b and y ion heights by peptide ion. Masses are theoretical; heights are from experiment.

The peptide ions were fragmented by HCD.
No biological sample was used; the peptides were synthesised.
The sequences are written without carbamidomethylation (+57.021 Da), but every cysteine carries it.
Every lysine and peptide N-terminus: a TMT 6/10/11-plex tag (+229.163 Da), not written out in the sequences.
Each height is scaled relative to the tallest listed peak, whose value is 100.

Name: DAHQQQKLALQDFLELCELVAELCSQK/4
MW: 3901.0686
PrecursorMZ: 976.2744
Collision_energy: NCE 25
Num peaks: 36
345.197 3 b1
376.202 8 y4(2+)
376.276 47 y1
432.744 8 y5(2+)
504.334 27 y2
532.784 5 y7(2+)
582.318 5 y8(2+)
591.366 48 y3
699.062 5 b14(3+)
739.928 5 b9(2+)
742.076 16 b15(3+)
751.397 89 y4
779.770 19 b16(3+)
833.114 11 b17(3+)
860.499 6 b11(2+)
864.481 44 y5
876.128 71 b18(3+)
913.823 100 b19(3+)
946.846 79 b20(3+)
970.525 60 b21(3+)
993.524 47 y6
1013.539 85 b22(3+)
1048.089 6 b14(2+)
1051.234 19 b23(3+)
1064.561 58 y7
1074.582 10 y23(3+)
1104.577 11 b24(3+)
1112.610 16 b15(2+)
1163.629 21 y8
1169.152 13 b16(2+)
1249.167 5 b17(2+)
1276.713 6 y9
1313.689 11 b18(2+)
1370.231 13 b19(2+)
1419.765 8 b20(2+)
1455.283 6 b21(2+)

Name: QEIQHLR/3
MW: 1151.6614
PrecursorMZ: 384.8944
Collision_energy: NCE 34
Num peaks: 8
175.119 39 y1
213.135 5 y3(2+)
288.203 26 y2
358.229 58 b1
425.262 40 y3
487.271 100 b2
553.320 27 y4
600.355 19 b3

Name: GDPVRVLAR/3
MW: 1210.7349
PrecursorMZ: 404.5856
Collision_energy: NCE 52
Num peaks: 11
175.119 69 y1
246.156 13 y2
287.192 32 b1
307.708 2 y5(2+)
357.243 1 y6(2+)
359.240 12 y3
377.724 6 b5(2+)
402.219 100 b2
405.769 5 y7(2+)
458.309 13 y4
499.271 7 b3

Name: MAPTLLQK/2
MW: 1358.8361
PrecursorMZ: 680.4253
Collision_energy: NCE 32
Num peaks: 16
361.211 72 b1
376.276 34 y1
432.248 99 b2
464.805 4 y6(2+)
500.324 5 y7(2+)
504.334 35 y2
529.301 3 b3
617.418 30 y3
630.348 13 b4
730.502 14 y4
743.432 24 b5
831.550 9 y5
856.516 23 b6
928.603 100 y6
984.575 14 b7
999.640 43 y7

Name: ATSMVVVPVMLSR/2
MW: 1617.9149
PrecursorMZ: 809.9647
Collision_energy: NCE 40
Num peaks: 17
175.119 100 y1
262.151 8 y2
301.207 51 b1
375.235 6 y3
402.255 25 b2
489.287 28 b3
506.276 7 y4
620.328 65 b4
702.397 35 y6
719.396 90 b5
818.464 74 b6
900.534 17 y8
917.533 33 b7
999.602 12 y9
1130.642 11 y10
1217.674 13 y11
1318.722 11 y12

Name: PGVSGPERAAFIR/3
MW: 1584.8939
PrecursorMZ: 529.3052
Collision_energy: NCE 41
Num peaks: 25
175.119 100 y1
288.203 7 y2
367.227 17 y6(2+)
384.244 33 b2
435.271 10 y3
480.275 4 y8(2+)
483.313 31 b3
505.285 12 b8(2+)
506.309 19 y4
508.785 6 y9(2+)
540.804 8 b9(2+)
570.345 24 b4
576.322 38 b10(2+)
577.346 41 y5
601.836 4 y11(2+)
627.366 49 b5
630.346 11 y12(2+)
649.856 42 b11(2+)
706.398 23 b12(2+)
733.447 2 y6
853.462 10 b7
1016.564 2 y9
1103.596 4 y10
1151.637 2 b10
1298.705 2 b11

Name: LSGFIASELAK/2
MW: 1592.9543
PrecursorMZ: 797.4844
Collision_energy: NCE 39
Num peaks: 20
343.254 96 b1
376.276 100 y1
430.286 45 b2
447.313 64 y2
487.308 41 b3
560.397 45 y3
634.376 77 b4
689.440 16 y4
747.460 44 b5
776.472 37 y5
818.497 32 b6
847.509 44 y6
905.529 16 b7
960.593 18 y7
1034.572 31 b8
1107.661 7 y8
1147.656 19 b9
1164.683 13 y9
1218.693 12 b10
1251.715 26 y10

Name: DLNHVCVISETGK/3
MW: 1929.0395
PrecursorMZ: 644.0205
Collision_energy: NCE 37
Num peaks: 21
332.197 1 y4(2+)
345.197 7 b1
355.195 100 b4(2+)
376.276 11 y1
404.729 40 b5(2+)
433.297 26 y2
458.281 6 b2
484.745 66 b6(2+)
534.279 8 b7(2+)
534.345 29 y3
572.324 77 b3
590.821 2 b8(2+)
634.337 1 b9(2+)
663.387 17 y4
709.383 39 b4
750.419 57 y5
808.451 10 b5
863.504 25 y6
962.572 7 y7
968.482 2 b6
1122.603 10 y8

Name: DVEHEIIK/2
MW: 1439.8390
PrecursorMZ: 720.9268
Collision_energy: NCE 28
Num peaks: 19
345.197 59 b1
376.276 99 y1
420.208 8 b5(2+)
434.776 11 y5(2+)
444.266 44 b2
476.750 10 b6(2+)
489.360 71 y2
499.298 4 y6(2+)
548.832 16 y7(2+)
573.308 100 b3
602.444 66 y3
710.367 45 b4
731.486 50 y4
839.410 61 b5
868.545 67 y5
952.494 49 b6
997.588 25 y6
1065.578 38 b7
1096.656 22 y7

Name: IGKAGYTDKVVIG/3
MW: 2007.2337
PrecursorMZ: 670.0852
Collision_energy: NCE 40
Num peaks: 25
189.123 7 y2
343.254 34 b1
379.270 17 b3(2+)
400.276 11 b2
414.789 11 b4(2+)
443.300 16 b5(2+)
524.831 14 b6(2+)
575.355 7 b7(2+)
632.869 100 b8(2+)
744.518 24 y5
757.534 5 b3
804.990 1 y11(2+)
811.498 5 b9(2+)
828.571 3 b4
833.501 22 y12(2+)
859.545 4 y6
861.032 2 b10(2+)
885.592 3 b5
960.593 4 y7
1048.656 3 b6
1123.656 2 y8
1149.703 2 b7
1180.677 5 y9
1251.715 5 y10
1264.730 8 b8

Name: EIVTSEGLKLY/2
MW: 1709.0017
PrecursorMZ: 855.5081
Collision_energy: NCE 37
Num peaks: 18
359.213 100 b1
472.297 78 b2
571.365 51 b3
652.423 26 y3
672.413 28 b4
708.429 54 b9(2+)
759.445 14 b5
764.971 17 b10(2+)
765.507 11 y4
822.529 30 y5
888.488 21 b6
945.509 30 b7
951.571 11 y6
1038.603 20 y7
1058.593 20 b8
1139.651 30 y8
1238.719 19 y9
1351.803 12 y10

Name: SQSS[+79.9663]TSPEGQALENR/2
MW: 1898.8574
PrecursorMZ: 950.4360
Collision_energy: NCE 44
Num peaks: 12
175.119 100 y1
289.162 97 y2
317.202 79 b1
418.204 10 y3
445.261 71 b2
531.289 13 y4
532.293 29 b3
602.326 24 y5
787.406 53 y7
1013.501 30 y9
1100.533 14 y10
1201.581 13 y11

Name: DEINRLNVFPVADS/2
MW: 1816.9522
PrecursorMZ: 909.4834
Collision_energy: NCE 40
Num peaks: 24
106.050 4 y1
221.077 12 y2
292.114 4 y3
345.197 44 b1
474.240 48 b2
488.235 19 y5
542.801 100 b7(2+)
587.324 40 b3
592.335 48 b8(2+)
635.304 5 y6
665.869 64 b9(2+)
701.367 20 b4
714.396 47 b10(2+)
763.930 18 b11(2+)
799.449 8 b12(2+)
856.962 11 b13(2+)
857.468 18 b5
970.552 3 b6
1084.595 14 b7
1183.663 11 b8
1231.643 3 y11
1330.732 6 b9
1344.727 5 y12
1473.770 5 y13